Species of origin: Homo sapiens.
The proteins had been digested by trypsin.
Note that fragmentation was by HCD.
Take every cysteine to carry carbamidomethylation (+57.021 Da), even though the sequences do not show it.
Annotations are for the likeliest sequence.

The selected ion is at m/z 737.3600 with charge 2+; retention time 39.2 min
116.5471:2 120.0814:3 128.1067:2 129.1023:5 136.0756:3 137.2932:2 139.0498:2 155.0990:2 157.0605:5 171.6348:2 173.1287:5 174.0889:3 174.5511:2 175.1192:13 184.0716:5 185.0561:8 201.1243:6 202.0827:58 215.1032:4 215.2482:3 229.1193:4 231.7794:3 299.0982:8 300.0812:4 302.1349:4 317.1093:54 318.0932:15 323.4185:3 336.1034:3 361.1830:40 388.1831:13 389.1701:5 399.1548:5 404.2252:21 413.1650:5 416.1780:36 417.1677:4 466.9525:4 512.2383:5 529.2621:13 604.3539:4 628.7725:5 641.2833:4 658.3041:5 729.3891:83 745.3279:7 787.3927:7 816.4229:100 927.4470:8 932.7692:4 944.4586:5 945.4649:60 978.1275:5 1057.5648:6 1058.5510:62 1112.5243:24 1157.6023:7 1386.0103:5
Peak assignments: 816.4229 y8; 729.3891 y7; 1058.5510 y10; 945.4649 y9; 202.0827 b2; 317.1093 b3; 416.1780 b4; 404.2252 y4; 388.1831 a4; 529.2621 b5; 175.1192 y1; 927.4470 y9-H2O; 299.0982 b3-H2O; 185.0561 b2-NH3; 201.1243 int. LD-CO; 512.2383 b5-NH3; 658.3041 b6; 399.1548 b4-NH3; 184.0716 b2-H2O; 215.1032 int. DV; 641.2833 b6-NH3; 300.0812 b3-NH3; 302.1349 int. SDV; 229.1193 int. LD; 174.0889 a2
Putative peptide: NSDVLQ(deam)SPLDSAAR
How sure: 90%
Modified residues: deamidation on Q6; Elemental formula: C60H100N18O25; Explained intensity: 74%; Cleavages seen: 8 of 13; Protein's organism: Homo sapiens; Order taken from the database: N1-S2, P8-D10, S11-A13